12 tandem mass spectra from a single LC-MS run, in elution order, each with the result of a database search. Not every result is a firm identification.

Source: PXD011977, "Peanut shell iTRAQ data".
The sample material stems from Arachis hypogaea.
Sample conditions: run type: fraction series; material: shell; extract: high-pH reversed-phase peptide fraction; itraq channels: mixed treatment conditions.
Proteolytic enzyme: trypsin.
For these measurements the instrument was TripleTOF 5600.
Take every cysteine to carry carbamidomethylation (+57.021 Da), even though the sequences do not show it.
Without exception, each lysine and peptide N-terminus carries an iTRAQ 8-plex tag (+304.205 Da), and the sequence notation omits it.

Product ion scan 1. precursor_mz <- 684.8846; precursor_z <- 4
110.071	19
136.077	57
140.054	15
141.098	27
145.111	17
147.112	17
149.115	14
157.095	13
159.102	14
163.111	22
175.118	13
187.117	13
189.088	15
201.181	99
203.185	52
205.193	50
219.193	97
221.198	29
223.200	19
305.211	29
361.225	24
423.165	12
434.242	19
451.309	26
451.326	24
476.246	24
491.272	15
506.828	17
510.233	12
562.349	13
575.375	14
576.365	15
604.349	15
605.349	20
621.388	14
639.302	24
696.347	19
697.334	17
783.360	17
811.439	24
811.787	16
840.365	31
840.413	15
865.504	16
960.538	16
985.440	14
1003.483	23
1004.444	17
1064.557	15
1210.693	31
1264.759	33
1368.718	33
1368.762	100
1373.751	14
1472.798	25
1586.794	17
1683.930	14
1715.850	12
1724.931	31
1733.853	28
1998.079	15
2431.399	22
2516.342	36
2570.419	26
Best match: EGLKLDESEDEKK
Certainty: 0.45
Could also be: n/a
Peak labels:
110.071	19 "?"
136.077	57 "?"
140.054	15 "?"
141.098	27 "?"
145.111	17 "?"
147.112	17 "?"
149.115	14 "?"
157.095	13 "?"
159.102	14 "?"
163.111	22 "?"
175.118	13 "?"
187.117	13 "?"
189.088	15 "?"
201.181	99 "?"
203.185	52 "?"
205.193	50 "?"
219.193	97 "?"
221.198	29 "?"
223.200	19 "?"
305.211	29 "tag ion"
361.225	24 "?"
423.165	12 "?"
434.242	19 "?"
451.309	26 "?"
451.326	24 "y1"
476.246	24 "?"
491.272	15 "b2"
506.828	17 "y3^2+"
510.233	12 "?"
562.349	13 "?"
575.375	14 "b5^2+"
576.365	15 "a3"
604.349	15 "b3"
605.349	20 "?"
621.388	14 "?"
639.302	24 "?"
696.347	19 "?"
697.334	17 "?"
783.360	17 "?"
811.439	24 "?"
811.787	16 "?"
840.365	31 "?"
840.413	15 "?"
865.504	16 "?"
960.538	16 "?"
985.440	14 "?"
1003.483	23 "?"
1004.444	17 "?"
1064.557	15 "?"
1210.693	31 "?"
1264.759	33 "b6"
1368.718	33 "?"
1368.762	100 "?"
1373.751	14 "?"
1472.798	25 "y7"
1586.794	17 "?"
1683.930	14 "?"
1715.850	12 "?"
1724.931	31 "b10"
1733.853	28 "?"
1998.079	15 "?"
2431.399	22 "?"
2516.342	36 "?"
2570.419	26 "?"

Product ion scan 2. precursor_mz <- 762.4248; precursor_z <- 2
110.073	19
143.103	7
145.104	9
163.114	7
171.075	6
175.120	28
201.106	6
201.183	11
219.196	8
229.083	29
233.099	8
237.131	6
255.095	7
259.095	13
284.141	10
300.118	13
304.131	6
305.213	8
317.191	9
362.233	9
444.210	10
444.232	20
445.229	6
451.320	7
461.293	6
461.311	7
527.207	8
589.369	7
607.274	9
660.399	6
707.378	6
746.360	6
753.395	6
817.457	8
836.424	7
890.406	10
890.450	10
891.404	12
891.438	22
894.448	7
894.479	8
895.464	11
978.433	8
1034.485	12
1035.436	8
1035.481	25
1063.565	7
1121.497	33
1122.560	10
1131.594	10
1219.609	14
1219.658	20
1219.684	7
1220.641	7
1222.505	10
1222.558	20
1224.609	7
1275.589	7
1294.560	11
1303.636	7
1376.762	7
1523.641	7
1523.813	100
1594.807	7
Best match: GVQVEFSGGALR
Certainty: 0.75
Could also be: n/a
Peak labels:
110.073	19 "?"
143.103	7 "?"
145.104	9 "?"
163.114	7 "?"
171.075	6 "?"
175.120	28 "y1"
201.106	6 "?"
201.183	11 "?"
219.196	8 "?"
229.083	29 "?"
233.099	8 "?"
237.131	6 "?"
255.095	7 "?"
259.095	13 "?"
284.141	10 "?"
300.118	13 "?"
304.131	6 "?"
305.213	8 "tag ion"
317.191	9 "?"
362.233	9 "b1"
444.210	10 "?"
444.232	20 "?"
445.229	6 "?"
451.320	7 "?"
461.293	6 "?"
461.311	7 "b2"
527.207	8 "?"
589.369	7 "b3"
607.274	9 "?"
660.399	6 "?"
707.378	6 "y7"
746.360	6 "?"
753.395	6 "?"
817.457	8 "b5"
836.424	7 "y8"
890.406	10 "?"
890.450	10 "?"
891.404	12 "?"
891.438	22 "?"
894.448	7 "?"
894.479	8 "?"
895.464	11 "?"
978.433	8 "?"
1034.485	12 "?"
1035.436	8 "?"
1035.481	25 "?"
1063.565	7 "y10"
1121.497	33 "?"
1122.560	10 "?"
1131.594	10 "?"
1219.609	14 "b10-NH3"
1219.658	20 "?"
1219.684	7 "?"
1220.641	7 "?"
1222.505	10 "?"
1222.558	20 "?"
1224.609	7 "?"
1275.589	7 "?"
1294.560	11 "?"
1303.636	7 "?"
1376.762	7 "?"
1523.641	7 "?"
1523.813	100 "?"
1594.807	7 "?"

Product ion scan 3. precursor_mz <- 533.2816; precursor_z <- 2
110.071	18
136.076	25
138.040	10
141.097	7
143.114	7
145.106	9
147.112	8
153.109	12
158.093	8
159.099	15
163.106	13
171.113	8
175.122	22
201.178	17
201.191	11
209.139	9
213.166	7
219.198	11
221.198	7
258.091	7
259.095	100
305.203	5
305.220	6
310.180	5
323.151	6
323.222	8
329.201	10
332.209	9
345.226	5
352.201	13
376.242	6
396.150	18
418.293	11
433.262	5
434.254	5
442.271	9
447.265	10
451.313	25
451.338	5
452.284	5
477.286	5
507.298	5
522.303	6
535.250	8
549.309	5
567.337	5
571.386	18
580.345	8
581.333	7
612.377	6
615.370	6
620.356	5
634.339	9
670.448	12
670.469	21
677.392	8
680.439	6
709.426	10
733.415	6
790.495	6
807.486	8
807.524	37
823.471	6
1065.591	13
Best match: unidentified

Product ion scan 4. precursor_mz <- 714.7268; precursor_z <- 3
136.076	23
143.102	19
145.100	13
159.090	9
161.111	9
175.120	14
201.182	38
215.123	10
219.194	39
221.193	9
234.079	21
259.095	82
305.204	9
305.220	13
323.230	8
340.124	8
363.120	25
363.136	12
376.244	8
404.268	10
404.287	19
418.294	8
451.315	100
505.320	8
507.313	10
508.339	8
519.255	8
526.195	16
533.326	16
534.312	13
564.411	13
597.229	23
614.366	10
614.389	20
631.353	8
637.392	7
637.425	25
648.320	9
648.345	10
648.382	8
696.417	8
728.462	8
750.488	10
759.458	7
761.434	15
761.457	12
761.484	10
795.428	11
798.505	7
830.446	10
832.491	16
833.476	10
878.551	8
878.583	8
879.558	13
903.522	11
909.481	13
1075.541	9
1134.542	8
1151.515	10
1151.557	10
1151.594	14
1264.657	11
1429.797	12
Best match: IENFNDNIGALSVK
Certainty: 0.75
Could also be: n/a
Peak labels:
136.076	23 "?"
143.102	19 "?"
145.100	13 "?"
159.090	9 "?"
161.111	9 "?"
175.120	14 "?"
201.182	38 "?"
215.123	10 "?"
219.194	39 "?"
221.193	9 "?"
234.079	21 "?"
259.095	82 "?"
305.204	9 "?"
305.220	13 "?"
323.230	8 "?"
340.124	8 "?"
363.120	25 "?"
363.136	12 "?"
376.244	8 "?"
404.268	10 "?"
404.287	19 "?"
418.294	8 "b1"
451.315	100 "y1"
505.320	8 "?"
507.313	10 "?"
508.339	8 "?"
519.255	8 "?"
526.195	16 "?"
533.326	16 "?"
534.312	13 "?"
564.411	13 "?"
597.229	23 "?"
614.366	10 "?"
614.389	20 "?"
631.353	8 "?"
637.392	7 "?"
637.425	25 "y3"
648.320	9 "?"
648.345	10 "?"
648.382	8 "?"
696.417	8 "?"
728.462	8 "?"
750.488	10 "y4"
759.458	7 "?"
761.434	15 "?"
761.457	12 "?"
761.484	10 "?"
795.428	11 "?"
798.505	7 "?"
830.446	10 "?"
832.491	16 "?"
833.476	10 "?"
878.551	8 "y6"
878.583	8 "?"
879.558	13 "?"
903.522	11 "?"
909.481	13 "?"
1075.541	9 "?"
1134.542	8 "b7-NH3"
1151.515	10 "?"
1151.557	10 "b7"
1151.594	14 "?"
1264.657	11 "b8"
1429.797	12 "?"

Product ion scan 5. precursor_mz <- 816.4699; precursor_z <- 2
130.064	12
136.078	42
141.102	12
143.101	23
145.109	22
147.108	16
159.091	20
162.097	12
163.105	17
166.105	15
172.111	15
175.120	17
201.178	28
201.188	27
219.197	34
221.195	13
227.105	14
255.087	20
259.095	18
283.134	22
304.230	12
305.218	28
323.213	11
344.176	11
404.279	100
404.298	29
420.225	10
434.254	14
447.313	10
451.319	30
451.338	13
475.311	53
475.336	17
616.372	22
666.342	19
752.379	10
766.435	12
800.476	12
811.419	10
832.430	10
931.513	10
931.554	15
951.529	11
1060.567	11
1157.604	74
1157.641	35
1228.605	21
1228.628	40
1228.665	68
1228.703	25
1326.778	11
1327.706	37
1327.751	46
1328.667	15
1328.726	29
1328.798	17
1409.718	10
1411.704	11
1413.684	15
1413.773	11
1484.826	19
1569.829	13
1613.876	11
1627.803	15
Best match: VAPEVSEALSLGR
Certainty: 0.95
Could also be: n/a
Peak labels:
130.064	12 "?"
136.078	42 "?"
141.102	12 "?"
143.101	23 "?"
145.109	22 "?"
147.108	16 "?"
159.091	20 "?"
162.097	12 "?"
163.105	17 "?"
166.105	15 "?"
172.111	15 "?"
175.120	17 "y1"
201.178	28 "?"
201.188	27 "?"
219.197	34 "?"
221.195	13 "?"
227.105	14 "?"
255.087	20 "?"
259.095	18 "?"
283.134	22 "?"
304.230	12 "?"
305.218	28 "?"
323.213	11 "?"
344.176	11 "?"
404.279	100 "b1"
404.298	29 "?"
420.225	10 "?"
434.254	14 "?"
447.313	10 "a2"
451.319	30 "?"
451.338	13 "?"
475.311	53 "b2"
475.336	17 "?"
616.372	22 "y6"
666.342	19 "?"
752.379	10 "?"
766.435	12 "?"
800.476	12 "b5"
811.419	10 "?"
832.430	10 "?"
931.513	10 "y9"
931.554	15 "?"
951.529	11 "?"
1060.567	11 "y10"
1157.604	74 "y11"
1157.641	35 "?"
1228.605	21 "?"
1228.628	40 "?"
1228.665	68 "y12"
1228.703	25 "?"
1326.778	11 "?"
1327.706	37 "?"
1327.751	46 "?"
1328.667	15 "?"
1328.726	29 "?"
1328.798	17 "?"
1409.718	10 "?"
1411.704	11 "?"
1413.684	15 "?"
1413.773	11 "?"
1484.826	19 "?"
1569.829	13 "?"
1613.876	11 "?"
1627.803	15 "?"

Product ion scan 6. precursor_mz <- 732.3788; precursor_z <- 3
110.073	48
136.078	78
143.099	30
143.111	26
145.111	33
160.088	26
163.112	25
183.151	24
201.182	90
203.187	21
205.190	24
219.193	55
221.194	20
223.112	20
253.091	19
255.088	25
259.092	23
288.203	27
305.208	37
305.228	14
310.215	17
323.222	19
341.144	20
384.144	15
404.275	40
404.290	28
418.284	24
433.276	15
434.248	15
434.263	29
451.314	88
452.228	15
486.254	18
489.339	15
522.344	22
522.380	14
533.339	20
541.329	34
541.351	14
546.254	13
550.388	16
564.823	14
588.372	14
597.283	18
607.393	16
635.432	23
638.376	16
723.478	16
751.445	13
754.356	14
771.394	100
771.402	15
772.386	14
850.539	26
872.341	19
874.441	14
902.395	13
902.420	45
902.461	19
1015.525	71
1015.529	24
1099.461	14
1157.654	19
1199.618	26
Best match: VHPLVVFNICDCYVR
Certainty: 0.50
Could also be: n/a
Peak labels:
110.073	48 "imm. H"
136.078	78 "imm. Y"
143.099	30 "?"
143.111	26 "?"
145.111	33 "?"
160.088	26 "?"
163.112	25 "?"
183.151	24 "?"
201.182	90 "?"
203.187	21 "?"
205.190	24 "?"
219.193	55 "?"
221.194	20 "?"
223.112	20 "?"
253.091	19 "?"
255.088	25 "?"
259.092	23 "?"
288.203	27 "?"
305.208	37 "?"
305.228	14 "?"
310.215	17 "?"
323.222	19 "?"
341.144	20 "?"
384.144	15 "?"
404.275	40 "b1"
404.290	28 "?"
418.284	24 "?"
433.276	15 "?"
434.248	15 "?"
434.263	29 "?"
451.314	88 "?"
452.228	15 "?"
486.254	18 "?"
489.339	15 "?"
522.344	22 "?"
522.380	14 "?"
533.339	20 "?"
541.329	34 "b2"
541.351	14 "?"
546.254	13 "?"
550.388	16 "?"
564.823	14 "?"
588.372	14 "?"
597.283	18 "y4"
607.393	16 "?"
635.432	23 "?"
638.376	16 "?"
723.478	16 "?"
751.445	13 "?"
754.356	14 "?"
771.394	100 "?"
771.402	15 "?"
772.386	14 "?"
850.539	26 "b5"
872.341	19 "y6"
874.441	14 "?"
902.395	13 "?"
902.420	45 "?"
902.461	19 "?"
1015.525	71 "?"
1015.529	24 "?"
1099.461	14 "y8"
1157.654	19 "?"
1199.618	26 "?"

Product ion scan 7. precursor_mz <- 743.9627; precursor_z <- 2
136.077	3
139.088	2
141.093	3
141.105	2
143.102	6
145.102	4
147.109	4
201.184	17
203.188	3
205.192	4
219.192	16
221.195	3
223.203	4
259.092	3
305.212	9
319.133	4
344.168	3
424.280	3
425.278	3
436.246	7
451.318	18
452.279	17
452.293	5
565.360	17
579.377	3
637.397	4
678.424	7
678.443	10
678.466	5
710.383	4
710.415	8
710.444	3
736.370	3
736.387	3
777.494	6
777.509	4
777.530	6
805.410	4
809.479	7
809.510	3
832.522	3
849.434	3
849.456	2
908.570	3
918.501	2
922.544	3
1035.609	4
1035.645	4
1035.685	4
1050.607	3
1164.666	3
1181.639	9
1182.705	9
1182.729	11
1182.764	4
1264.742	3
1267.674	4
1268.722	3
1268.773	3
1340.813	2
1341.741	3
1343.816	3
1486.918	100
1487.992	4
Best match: FLLVMQK
Certainty: 0.80
Could also be: n/a
Peak labels:
136.077	3 "?"
139.088	2 "?"
141.093	3 "?"
141.105	2 "?"
143.102	6 "?"
145.102	4 "?"
147.109	4 "?"
201.184	17 "?"
203.188	3 "?"
205.192	4 "?"
219.192	16 "?"
221.195	3 "?"
223.203	4 "?"
259.092	3 "?"
305.212	9 "tag ion"
319.133	4 "?"
344.168	3 "?"
424.280	3 "a1"
425.278	3 "?"
436.246	7 "?"
451.318	18 "y1"
452.279	17 "b1"
452.293	5 "?"
565.360	17 "b2"
579.377	3 "y2"
637.397	4 "?"
678.424	7 "?"
678.443	10 "b3"
678.466	5 "?"
710.383	4 "?"
710.415	8 "y3"
710.444	3 "?"
736.370	3 "?"
736.387	3 "?"
777.494	6 "?"
777.509	4 "b4"
777.530	6 "?"
805.410	4 "?"
809.479	7 "y4"
809.510	3 "?"
832.522	3 "?"
849.434	3 "?"
849.456	2 "?"
908.570	3 "?"
918.501	2 "?"
922.544	3 "?"
1035.609	4 "?"
1035.645	4 "y6"
1035.685	4 "?"
1050.607	3 "?"
1164.666	3 "?"
1181.639	9 "?"
1182.705	9 "?"
1182.729	11 "?"
1182.764	4 "?"
1264.742	3 "?"
1267.674	4 "?"
1268.722	3 "?"
1268.773	3 "?"
1340.813	2 "?"
1341.741	3 "?"
1343.816	3 "?"
1486.918	100 "prec"
1487.992	4 "?"

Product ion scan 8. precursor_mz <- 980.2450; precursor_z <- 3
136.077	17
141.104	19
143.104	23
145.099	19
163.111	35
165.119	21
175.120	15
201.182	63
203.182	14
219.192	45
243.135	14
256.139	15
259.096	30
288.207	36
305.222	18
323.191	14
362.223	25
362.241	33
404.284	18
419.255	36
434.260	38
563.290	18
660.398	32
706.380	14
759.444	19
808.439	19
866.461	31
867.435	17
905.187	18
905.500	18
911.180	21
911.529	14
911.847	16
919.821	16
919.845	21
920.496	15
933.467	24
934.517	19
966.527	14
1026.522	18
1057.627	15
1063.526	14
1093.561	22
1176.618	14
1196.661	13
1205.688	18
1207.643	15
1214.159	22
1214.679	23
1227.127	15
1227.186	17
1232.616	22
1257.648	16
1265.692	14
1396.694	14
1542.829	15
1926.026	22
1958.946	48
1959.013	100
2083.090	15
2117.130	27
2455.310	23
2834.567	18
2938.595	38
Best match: no peptide assigned

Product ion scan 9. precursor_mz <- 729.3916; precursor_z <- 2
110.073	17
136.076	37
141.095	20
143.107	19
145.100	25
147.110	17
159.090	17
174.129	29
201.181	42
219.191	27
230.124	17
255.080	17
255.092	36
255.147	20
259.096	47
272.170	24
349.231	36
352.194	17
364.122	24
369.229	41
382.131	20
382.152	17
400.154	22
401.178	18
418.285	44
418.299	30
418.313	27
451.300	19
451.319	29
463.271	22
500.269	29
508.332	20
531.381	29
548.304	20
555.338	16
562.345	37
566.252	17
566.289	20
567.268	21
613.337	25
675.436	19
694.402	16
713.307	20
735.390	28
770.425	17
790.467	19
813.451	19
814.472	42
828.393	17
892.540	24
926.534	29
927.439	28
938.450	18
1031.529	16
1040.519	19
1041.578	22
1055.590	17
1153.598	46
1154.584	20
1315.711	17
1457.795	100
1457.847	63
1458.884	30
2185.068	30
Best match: LLVFDYMPR
Certainty: 0.65
Could also be: n/a
Peak labels:
110.073	17 "?"
136.076	37 "imm. Y"
141.095	20 "?"
143.107	19 "?"
145.100	25 "?"
147.110	17 "?"
159.090	17 "?"
174.129	29 "?"
201.181	42 "?"
219.191	27 "?"
230.124	17 "?"
255.080	17 "?"
255.092	36 "?"
255.147	20 "y2-NH3"
259.096	47 "?"
272.170	24 "y2"
349.231	36 "?"
352.194	17 "?"
364.122	24 "?"
369.229	41 "?"
382.131	20 "?"
382.152	17 "?"
400.154	22 "?"
401.178	18 "?"
418.285	44 "?"
418.299	30 "b1"
418.313	27 "?"
451.300	19 "?"
451.319	29 "?"
463.271	22 "?"
500.269	29 "?"
508.332	20 "?"
531.381	29 "b2"
548.304	20 "?"
555.338	16 "?"
562.345	37 "?"
566.252	17 "?"
566.289	20 "?"
567.268	21 "?"
613.337	25 "?"
675.436	19 "?"
694.402	16 "?"
713.307	20 "?"
735.390	28 "?"
770.425	17 "?"
790.467	19 "?"
813.451	19 "?"
814.472	42 "?"
828.393	17 "?"
892.540	24 "b5"
926.534	29 "?"
927.439	28 "y7"
938.450	18 "?"
1031.529	16 "?"
1040.519	19 "y8"
1041.578	22 "?"
1055.590	17 "b6"
1153.598	46 "?"
1154.584	20 "?"
1315.711	17 "?"
1457.795	100 "?"
1457.847	63 "?"
1458.884	30 "?"
2185.068	30 "?"

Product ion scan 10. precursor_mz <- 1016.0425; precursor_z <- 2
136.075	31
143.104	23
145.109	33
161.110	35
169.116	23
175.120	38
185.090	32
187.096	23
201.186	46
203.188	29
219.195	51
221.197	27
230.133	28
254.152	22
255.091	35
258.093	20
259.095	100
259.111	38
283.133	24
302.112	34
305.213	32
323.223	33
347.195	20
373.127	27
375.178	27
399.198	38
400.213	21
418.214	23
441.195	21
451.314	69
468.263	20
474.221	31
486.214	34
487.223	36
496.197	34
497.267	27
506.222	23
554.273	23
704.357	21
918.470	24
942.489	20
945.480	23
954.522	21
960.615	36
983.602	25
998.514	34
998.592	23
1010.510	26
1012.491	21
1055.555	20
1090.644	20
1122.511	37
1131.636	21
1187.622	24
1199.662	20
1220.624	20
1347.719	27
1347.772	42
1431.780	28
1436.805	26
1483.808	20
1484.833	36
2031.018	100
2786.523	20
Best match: not identified

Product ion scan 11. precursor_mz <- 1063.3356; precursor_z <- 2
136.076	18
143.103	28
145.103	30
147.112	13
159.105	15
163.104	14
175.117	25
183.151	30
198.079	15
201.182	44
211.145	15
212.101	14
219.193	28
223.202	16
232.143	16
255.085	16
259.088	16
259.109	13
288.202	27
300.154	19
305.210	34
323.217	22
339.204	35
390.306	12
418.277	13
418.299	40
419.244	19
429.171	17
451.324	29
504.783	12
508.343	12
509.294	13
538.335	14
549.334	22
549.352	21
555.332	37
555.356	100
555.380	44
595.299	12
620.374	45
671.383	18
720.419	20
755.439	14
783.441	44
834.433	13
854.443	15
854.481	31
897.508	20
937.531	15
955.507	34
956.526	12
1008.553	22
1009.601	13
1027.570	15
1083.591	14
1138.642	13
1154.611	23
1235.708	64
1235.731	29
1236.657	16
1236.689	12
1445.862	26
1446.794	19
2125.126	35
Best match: unidentified

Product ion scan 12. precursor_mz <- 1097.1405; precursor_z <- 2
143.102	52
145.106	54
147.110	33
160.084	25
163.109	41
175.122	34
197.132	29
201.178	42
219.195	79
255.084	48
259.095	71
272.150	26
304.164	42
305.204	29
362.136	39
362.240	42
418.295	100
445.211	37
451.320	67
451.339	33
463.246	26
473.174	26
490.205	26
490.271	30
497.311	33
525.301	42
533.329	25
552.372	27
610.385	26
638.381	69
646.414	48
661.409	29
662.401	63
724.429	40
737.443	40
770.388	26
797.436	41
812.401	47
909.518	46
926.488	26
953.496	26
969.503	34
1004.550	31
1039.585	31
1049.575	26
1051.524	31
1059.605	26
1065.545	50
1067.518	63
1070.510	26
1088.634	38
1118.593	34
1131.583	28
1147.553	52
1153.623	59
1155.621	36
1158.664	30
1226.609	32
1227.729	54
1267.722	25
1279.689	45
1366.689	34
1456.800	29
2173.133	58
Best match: GYLVNDTLVVEAEVLVR
Certainty: 0.65
Could also be: n/a
Peak labels:
143.102	52 "?"
145.106	54 "?"
147.110	33 "?"
160.084	25 "?"
163.109	41 "?"
175.122	34 "y1"
197.132	29 "?"
201.178	42 "?"
219.195	79 "?"
255.084	48 "?"
259.095	71 "?"
272.150	26 "?"
304.164	42 "?"
305.204	29 "?"
362.136	39 "?"
362.240	42 "b1"
418.295	100 "?"
445.211	37 "?"
451.320	67 "?"
451.339	33 "?"
463.246	26 "?"
473.174	26 "?"
490.205	26 "?"
490.271	30 "?"
497.311	33 "a2"
525.301	42 "b2"
533.329	25 "?"
552.372	27 "?"
610.385	26 "a3"
638.381	69 "b3"
646.414	48 "?"
661.409	29 "?"
662.401	63 "?"
724.429	40 "?"
737.443	40 "b4"
770.388	26 "?"
797.436	41 "?"
812.401	47 "?"
909.518	46 "?"
926.488	26 "?"
953.496	26 "?"
969.503	34 "?"
1004.550	31 "?"
1039.585	31 "?"
1049.575	26 "b7-H2O"
1051.524	31 "?"
1059.605	26 "?"
1065.545	50 "?"
1067.518	63 "?"
1070.510	26 "?"
1088.634	38 "?"
1118.593	34 "?"
1131.583	28 "?"
1147.553	52 "?"
1153.623	59 "?"
1155.621	36 "?"
1158.664	30 "?"
1226.609	32 "?"
1227.729	54 "y11"
1267.722	25 "?"
1279.689	45 "?"
1366.689	34 "?"
1456.800	29 "y13"
2173.133	58 "?"